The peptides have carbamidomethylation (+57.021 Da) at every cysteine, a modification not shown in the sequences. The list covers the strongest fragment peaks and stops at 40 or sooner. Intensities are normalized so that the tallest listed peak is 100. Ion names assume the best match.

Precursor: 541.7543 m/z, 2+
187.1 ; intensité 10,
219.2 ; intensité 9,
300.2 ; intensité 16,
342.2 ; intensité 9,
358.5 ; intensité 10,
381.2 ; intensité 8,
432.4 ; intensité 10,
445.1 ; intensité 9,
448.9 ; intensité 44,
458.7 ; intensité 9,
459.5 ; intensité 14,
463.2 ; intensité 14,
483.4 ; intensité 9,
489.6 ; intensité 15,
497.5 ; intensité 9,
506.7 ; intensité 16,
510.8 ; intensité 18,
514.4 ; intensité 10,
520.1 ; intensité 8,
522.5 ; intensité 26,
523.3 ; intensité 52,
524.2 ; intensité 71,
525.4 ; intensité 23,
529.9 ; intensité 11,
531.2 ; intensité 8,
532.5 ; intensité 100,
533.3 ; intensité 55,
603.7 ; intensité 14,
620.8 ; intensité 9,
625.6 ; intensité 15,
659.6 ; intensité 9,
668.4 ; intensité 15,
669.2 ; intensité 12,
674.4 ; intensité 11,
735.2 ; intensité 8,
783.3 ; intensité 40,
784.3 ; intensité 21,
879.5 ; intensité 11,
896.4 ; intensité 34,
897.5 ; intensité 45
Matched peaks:
y3: 381.2
y6: 668.4
y7: 783.3
y8: 896.4
y8^2: 448.9
b2: 187.1
b3: 300.2
parent-18^2: 532.5
y7+i: 784.3
Peptide call: GELDDTASFK
How sure: confident, 99%
Close rivals: none in contention
PTMs: none; Monoisotopic mass: 1081.4928 Da; Mass error: +1.2 ppm; From protein: ATP citrate synthase (KP509_16G069100, A0A8T2SZP0); Location: 230-239; Order taken from the database: G1-E2, D5-A7, S8-K10

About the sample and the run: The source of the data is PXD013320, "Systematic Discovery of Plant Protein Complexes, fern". Organism(s): Ceratopteris richardii. Experimental condition: run type: fraction series; material: frond extract; extract: native extract, size exclusion chromatography. The enzyme used for digestion was trypsin. MS instrument: Orbitrap Fusion. Fragments were measured at unit resolution, so match them within 0.5 m/z.